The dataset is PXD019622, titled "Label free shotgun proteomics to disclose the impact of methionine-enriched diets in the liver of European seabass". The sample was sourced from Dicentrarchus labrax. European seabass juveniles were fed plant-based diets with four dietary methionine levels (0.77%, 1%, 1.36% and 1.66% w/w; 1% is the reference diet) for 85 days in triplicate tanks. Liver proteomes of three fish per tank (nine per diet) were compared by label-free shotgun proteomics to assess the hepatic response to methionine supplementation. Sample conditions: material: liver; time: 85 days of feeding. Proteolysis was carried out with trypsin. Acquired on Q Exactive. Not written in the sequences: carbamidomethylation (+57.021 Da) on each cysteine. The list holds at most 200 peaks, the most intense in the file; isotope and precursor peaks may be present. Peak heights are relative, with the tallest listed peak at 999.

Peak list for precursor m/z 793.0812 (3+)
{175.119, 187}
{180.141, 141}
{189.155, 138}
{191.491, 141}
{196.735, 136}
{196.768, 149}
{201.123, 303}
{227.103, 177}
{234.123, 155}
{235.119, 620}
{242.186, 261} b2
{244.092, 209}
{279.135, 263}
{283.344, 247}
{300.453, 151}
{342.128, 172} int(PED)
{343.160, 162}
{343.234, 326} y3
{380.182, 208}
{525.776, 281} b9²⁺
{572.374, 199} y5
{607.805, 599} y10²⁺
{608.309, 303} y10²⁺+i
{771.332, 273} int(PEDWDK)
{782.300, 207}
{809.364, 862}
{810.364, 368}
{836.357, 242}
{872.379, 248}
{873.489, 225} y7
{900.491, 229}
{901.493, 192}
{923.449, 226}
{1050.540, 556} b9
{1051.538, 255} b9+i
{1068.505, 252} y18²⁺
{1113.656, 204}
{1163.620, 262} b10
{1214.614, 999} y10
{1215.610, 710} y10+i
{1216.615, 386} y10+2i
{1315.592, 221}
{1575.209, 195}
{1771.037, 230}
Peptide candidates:
1. LKPHLMSQDIPEDWDKTPVK	0.90
Elemental formula: C107H169N27O32S; Calculated mass: 2376.2148 Da; Backbone bonds with an ion: 6 of 19; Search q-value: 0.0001; Measured neutral mass: 2376.222 Da; Order not shown by the fragments: L1-K2, P3-D9, P11-D13, W14-D15, K16-T17, P18-K20